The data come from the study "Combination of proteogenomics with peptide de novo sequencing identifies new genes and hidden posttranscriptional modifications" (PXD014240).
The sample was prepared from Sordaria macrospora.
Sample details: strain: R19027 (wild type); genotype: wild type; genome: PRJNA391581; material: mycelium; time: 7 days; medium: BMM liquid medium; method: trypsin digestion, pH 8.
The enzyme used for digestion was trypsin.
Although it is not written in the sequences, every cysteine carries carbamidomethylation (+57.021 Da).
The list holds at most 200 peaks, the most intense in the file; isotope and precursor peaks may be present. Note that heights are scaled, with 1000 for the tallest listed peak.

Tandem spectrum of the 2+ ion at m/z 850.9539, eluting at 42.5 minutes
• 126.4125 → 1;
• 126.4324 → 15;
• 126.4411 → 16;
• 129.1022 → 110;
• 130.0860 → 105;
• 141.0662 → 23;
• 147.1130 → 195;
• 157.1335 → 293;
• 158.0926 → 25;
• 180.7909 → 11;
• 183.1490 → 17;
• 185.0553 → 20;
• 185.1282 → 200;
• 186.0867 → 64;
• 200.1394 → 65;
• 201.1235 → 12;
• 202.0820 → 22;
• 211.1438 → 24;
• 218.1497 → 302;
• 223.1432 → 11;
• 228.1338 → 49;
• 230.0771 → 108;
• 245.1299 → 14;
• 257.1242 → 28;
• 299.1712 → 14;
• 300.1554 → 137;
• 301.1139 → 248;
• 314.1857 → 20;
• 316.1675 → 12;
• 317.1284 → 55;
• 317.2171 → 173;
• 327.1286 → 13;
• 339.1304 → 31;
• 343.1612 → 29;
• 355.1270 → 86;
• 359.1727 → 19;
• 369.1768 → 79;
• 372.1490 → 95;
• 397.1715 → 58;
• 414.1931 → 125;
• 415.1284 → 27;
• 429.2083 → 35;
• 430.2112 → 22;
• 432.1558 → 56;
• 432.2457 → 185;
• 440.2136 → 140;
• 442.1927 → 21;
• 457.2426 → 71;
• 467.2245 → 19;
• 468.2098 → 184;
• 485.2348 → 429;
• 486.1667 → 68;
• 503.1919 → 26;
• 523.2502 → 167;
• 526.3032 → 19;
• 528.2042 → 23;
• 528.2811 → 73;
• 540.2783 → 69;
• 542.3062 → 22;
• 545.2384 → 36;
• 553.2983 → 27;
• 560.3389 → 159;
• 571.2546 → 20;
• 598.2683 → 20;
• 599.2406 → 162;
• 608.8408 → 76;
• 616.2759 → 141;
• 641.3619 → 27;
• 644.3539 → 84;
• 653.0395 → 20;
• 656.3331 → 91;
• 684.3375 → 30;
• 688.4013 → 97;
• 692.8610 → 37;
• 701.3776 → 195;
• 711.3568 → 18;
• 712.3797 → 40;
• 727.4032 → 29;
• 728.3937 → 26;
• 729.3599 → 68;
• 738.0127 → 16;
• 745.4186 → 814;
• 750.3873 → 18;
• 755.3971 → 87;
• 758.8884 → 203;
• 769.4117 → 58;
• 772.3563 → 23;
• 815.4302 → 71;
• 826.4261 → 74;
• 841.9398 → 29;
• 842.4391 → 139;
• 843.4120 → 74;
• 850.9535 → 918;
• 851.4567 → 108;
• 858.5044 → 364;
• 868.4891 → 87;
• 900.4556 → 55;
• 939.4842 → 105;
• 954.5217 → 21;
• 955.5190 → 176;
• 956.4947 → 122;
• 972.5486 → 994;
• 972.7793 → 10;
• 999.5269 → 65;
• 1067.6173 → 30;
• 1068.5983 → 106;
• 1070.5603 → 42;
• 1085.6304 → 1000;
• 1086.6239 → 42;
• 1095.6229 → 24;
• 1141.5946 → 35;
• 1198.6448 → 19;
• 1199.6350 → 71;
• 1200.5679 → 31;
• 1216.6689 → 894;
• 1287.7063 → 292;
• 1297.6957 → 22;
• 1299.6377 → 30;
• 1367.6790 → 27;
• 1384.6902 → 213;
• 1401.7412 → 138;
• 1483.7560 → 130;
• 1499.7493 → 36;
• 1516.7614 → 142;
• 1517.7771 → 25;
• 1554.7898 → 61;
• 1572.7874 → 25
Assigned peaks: 1085.6304: y10; 972.5486: y9; 850.9535: prec^2+; 1216.6689: y11; 745.4186: y7; 485.2348: b5; 858.5044: y8; 218.1497: y2; 157.1335: a2; 1287.7063: y12; 301.1139: internal DNA; 1384.6902: b13; 758.8884: y14^2+; 185.1282: b2; 147.1130: y1; 701.3776: y13^2+; 432.2457: y4; 468.2098: b5-NH3; 955.5190: y9-NH3; 317.2171: y3; 599.2406: b6-NH3; 560.3389: y5; 1516.7614: y14; 616.2759: b6; 842.4391: prec-NH3^2+; 1401.7412: y13; 300.1554: b3; 1483.7560: b14; 414.1931: b4; 956.4947: b9; 129.1022: y1-H2O; 851.4567: prec^2+ 13C; 230.0771: internal DN; 1068.5983: y10-NH3; 130.0860: y1-NH3; 688.4013: y6; 644.3539: y12^2+; 608.8408: y11^2+; 843.4120: b8; 1199.6350: y11-NH3; 457.2426: a5; 815.4302: y15^2+; 729.3599: b7; 200.1394: y2-H2O; 186.0867: internal NA; 1554.7898: b15; 397.1715: b4-NH3; 432.1558: internal DNAM; 317.1284: internal NAM; 228.1338: internal LN; 1499.7493: y14-NH3; 429.2083: internal GQKD; 684.3375: b13-NH3^2+; 1067.6173: y10-H2O; 343.1612: internal LDN; 727.4032: y7-H2O; 841.9398: prec-H2O^2+; 1367.6790: b13-NH3; 728.3937: y7-NH3; 158.0926: internal NA-CO; 1517.7771: y14 13C; 430.2112: internal NAML; 202.0820: internal DN-CO; 598.2683: b6-H2O; 359.1727: internal MLN; 467.2245: b5-H2O; 1198.6448: y11-H2O; 750.3873: y14-NH3^2+; 711.3568: b7-H2O; 245.1299: internal ML; 299.1712: internal IGQ; 316.1675: internal AML; 201.1235: y2-NH3
Best match: ALDNAMLNIGQKDVAK
P(correct): 99%
Not ruled out: none found
Calculated mass: 1699.8927 Da
Mass error: +0.3 ppm
Matched intensity: 84%
Cleavages seen: 15 of 15
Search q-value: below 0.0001